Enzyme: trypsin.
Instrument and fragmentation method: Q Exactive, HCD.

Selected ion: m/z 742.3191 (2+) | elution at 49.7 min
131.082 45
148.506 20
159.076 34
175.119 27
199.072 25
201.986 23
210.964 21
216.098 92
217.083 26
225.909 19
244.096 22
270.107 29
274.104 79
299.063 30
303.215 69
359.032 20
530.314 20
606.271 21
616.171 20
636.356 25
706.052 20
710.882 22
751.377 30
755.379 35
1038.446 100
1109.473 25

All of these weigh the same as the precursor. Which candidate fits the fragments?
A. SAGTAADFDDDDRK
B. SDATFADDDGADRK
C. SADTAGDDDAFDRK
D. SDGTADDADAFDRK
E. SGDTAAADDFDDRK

(C)

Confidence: 0.99
Peak labels: y2 303.215, y5 636.356, y6 751.377, y9 1038.446, y10 1109.473, b2 159.076, b3 274.104, a2 131.082, int. DT-H2O 199.072, int. DT 217.083, int. AGD 244.096